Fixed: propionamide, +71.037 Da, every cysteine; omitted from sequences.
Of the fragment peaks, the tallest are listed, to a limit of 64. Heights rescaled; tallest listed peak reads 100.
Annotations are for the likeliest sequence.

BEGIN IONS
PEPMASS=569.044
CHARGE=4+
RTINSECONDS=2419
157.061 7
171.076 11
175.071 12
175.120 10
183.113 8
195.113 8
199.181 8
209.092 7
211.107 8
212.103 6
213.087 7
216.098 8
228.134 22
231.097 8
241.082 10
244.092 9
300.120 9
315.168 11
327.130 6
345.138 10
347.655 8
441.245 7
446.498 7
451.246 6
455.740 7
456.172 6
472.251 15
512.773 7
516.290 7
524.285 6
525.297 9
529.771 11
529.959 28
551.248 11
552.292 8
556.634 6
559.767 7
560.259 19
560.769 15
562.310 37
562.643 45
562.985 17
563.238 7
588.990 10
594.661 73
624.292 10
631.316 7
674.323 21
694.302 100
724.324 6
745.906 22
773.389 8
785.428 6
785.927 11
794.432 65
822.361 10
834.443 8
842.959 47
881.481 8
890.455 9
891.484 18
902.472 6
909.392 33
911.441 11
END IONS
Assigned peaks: 157.061 = b2-H2O+; 175.071 = b2+; 195.113 = PP internal; 212.103 = PN internal; 213.087 = TE-H2O internal; 231.097 = TE internal; 244.092 = b3-H2O+; 345.138 = b4-H2O+; 441.245 = y8++; 472.251 = y4+; 529.959 = y14+++; 562.310 = y15+++; 562.643 = y15+++ M+1; 594.661 = y16+++; 745.906 = y13++; 785.428 = y14-H2O++; 785.927 = y14-NH3++; 794.432 = y14++; 834.443 = y15-NH3++; 842.959 = y15++; 881.481 = y8+; 891.484 = y16++
Likeliest peptide: SSSTEPPPPVRQEPSPKPNNK, 90%
Calculated mass: 2272.1448 Da | Backbone bonds with an ion: 7 of 20 | From protein: Cleavage and polyadenylation specificity factor subunit 7 (CPSF7, Q8N684) | Protein positions: 46-66 | Species: Homo sapiens | Precursor neutral mass: 2272.147 Da | Residues the ladder does not order: S3-E5, P9-E13, P14-K17, P18-K21

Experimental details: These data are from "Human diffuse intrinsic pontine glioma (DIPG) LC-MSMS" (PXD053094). The sample was obtained from Homo sapiens. Proteins were cut into peptides with trypsin. Run on Q Exactive HF, fragmented with HCD.